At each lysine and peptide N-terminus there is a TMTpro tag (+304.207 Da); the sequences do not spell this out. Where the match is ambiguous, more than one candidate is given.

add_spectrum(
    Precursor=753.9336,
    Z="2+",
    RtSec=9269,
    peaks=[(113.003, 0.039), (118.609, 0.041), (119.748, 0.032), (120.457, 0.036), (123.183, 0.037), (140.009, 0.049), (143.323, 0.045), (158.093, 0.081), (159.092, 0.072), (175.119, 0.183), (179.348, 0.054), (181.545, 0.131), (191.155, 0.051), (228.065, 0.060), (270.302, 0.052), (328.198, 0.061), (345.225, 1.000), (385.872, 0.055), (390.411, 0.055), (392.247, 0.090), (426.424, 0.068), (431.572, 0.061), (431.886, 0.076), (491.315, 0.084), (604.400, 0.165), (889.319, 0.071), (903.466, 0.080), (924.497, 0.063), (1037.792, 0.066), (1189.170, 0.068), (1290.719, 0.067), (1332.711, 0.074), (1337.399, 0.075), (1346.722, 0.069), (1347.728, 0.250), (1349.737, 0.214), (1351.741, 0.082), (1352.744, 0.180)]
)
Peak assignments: 175.119 -> y1 +R, 345.225 -> y3 +GL, 903.466 -> y8, 392.247 -> b1 +S, 491.315 -> b2 +V, 604.400 -> b3 +L, 158.093 -> y1-NH3, 328.198 -> y3-NH3, 159.092 -> imm W
Candidate: SVLWVSADGLR - 99%
Chemical formula: C62[13C]7H112N16[15N]2O19; Theoretical neutral mass: 1505.8527 Da; Explained intensity: 45%; Backbone bonds with an ion: 5 of 10; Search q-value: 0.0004; Organism: Mus musculus; Neutral mass: 1505.853 Da; Residues the ladder does not order: W4-D8, G9-L10

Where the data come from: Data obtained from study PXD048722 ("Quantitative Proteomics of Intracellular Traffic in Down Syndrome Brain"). Sample from Mus musculus. Recorded for this sample: strain: Ts65Dn x B6C3F1 offspring; material: cerebral cortex synaptic fraction; extract: Triton-insoluble synaptic fraction. Proteolysis was carried out with trypsin. The measurements were made on Orbitrap Fusion.